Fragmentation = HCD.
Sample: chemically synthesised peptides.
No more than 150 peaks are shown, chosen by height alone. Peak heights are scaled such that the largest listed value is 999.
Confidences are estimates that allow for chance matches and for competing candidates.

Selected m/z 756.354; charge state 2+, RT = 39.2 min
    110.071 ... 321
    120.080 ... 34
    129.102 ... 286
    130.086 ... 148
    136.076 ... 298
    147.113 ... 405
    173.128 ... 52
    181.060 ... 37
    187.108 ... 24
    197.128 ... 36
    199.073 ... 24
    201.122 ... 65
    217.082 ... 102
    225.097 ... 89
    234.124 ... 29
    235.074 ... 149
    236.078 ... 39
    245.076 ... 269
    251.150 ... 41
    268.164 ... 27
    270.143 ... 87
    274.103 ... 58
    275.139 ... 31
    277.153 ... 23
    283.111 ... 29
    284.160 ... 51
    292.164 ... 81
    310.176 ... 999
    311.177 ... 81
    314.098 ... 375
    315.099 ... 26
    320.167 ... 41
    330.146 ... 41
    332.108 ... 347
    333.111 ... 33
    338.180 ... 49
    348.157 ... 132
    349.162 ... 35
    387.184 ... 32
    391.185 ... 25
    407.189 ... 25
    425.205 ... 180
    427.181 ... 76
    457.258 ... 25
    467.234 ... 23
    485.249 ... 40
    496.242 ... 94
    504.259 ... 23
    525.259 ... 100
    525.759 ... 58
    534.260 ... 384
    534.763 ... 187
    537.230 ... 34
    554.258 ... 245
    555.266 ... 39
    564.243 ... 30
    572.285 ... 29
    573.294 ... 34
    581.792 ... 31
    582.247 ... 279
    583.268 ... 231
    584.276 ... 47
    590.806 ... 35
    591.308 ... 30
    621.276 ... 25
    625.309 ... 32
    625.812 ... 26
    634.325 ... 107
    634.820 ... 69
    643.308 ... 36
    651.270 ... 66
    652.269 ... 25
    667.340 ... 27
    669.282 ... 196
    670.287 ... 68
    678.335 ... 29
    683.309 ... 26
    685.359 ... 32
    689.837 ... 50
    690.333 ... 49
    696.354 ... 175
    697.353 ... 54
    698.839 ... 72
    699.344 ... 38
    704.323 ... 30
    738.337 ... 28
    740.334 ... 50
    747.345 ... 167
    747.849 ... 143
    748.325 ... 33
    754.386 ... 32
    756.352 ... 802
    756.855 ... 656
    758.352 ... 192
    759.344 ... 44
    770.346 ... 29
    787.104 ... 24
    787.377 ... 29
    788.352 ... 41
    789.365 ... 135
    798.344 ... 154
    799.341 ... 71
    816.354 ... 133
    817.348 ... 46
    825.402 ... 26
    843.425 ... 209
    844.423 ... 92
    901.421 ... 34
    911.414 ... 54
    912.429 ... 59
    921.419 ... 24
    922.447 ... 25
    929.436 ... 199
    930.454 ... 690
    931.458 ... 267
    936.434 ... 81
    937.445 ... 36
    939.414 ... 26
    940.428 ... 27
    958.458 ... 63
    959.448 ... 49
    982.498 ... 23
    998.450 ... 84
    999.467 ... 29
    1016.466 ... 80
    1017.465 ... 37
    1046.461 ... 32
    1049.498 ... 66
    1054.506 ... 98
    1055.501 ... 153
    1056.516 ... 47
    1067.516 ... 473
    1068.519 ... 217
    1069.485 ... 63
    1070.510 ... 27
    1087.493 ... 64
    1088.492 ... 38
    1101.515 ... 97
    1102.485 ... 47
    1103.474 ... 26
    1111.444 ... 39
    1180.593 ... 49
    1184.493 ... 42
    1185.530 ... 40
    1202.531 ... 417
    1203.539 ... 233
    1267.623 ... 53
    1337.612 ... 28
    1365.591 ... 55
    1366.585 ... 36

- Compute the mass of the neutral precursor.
  1510.693 Da; that is (m/z − 1.00728) times 2.

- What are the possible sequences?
  DESLHSFLSADYK
Match confidence: secure, 99%

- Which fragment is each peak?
  imm. H at 110.071 | imm. F at 120.080 | y1-H2O+ at 129.102 | y1-NH3+ at 130.086 | imm. Y at 136.076 | y1+ at 147.113 | SL-CO internal at 173.128 | SL internal at 201.122 | a2+ at 217.082 | HS internal at 225.097 | b2+ at 245.076 | LH internal at 251.150 | SAD internal at 274.103 | y2-H2O+ at 292.164 | y2+ at 310.176 | y2+ isotope at 311.177 | b3-H2O+ at 314.098 | b3-H2O+ isotope at 315.099 | b3+ at 332.108 | b3+ isotope at 333.111 | SLH internal at 338.180 | LSAD internal at 387.184 | y3-H2O+ at 407.189 | y3+ at 425.205 | b4-H2O+ at 427.181 | LHSF internal at 485.249 | y4+ at 496.242 | y9-H2O++ at 525.259 | y9-H2O++ isotope at 525.759 | y9++ at 534.260 | y9++ isotope at 534.763 | a5+ at 554.258 | a5+ isotope at 555.266 | b5-H2O+ at 564.243 | y10-H2O++ at 581.792 | b5+ at 582.247 | y5+ at 583.268 | y5+ isotope at 584.276 | y10++ at 590.806 | y10++ isotope at 591.308 | y11-H2O++ at 625.309 | y11-H2O++ isotope at 625.812 | y11++ at 634.325 | b6-H2O+ at 651.270 | b6-H2O+ isotope at 652.269 | b6+ at 669.282 | b6+ isotope at 670.287 | y12-H2O++ at 689.837 | y12-H2O++ isotope at 690.333 | y6+ at 696.354 | y6+ isotope at 697.353 | y12++ at 698.839 | y12++ isotope at 699.344 | parent-H2O++ at 747.345 | parent-H2O++ isotope at 747.849 | parent++ at 756.352 | parent++ isotope at 756.855 | a7+ at 788.352 | b7-H2O+ at 798.344 | b7-H2O+ isotope at 799.341 | b7+ at 816.354 | y7+ at 843.425 | y7+ isotope at 844.423 | b8-H2O+ at 911.414 | b8+ at 929.436 | y8+ at 930.454 | y8+ isotope at 931.458 | b9-H2O+ at 998.450 | b9+ at 1016.466 | b9+ isotope at 1017.465 | y9-H2O+ at 1049.498 | y9+ at 1067.516 | y9+ isotope at 1068.519 | b10-H2O+ at 1069.485 | b10+ at 1087.493 | b10+ isotope at 1088.492 | y10+ at 1180.593 | b11+ at 1202.531 | b11+ isotope at 1203.539 | y11+ at 1267.623 | b12+ at 1365.591 | b12+ isotope at 1366.585

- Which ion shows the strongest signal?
  The ion y2+ accounts for m/z 310.176: the last 2 residues (YK), charge 1+.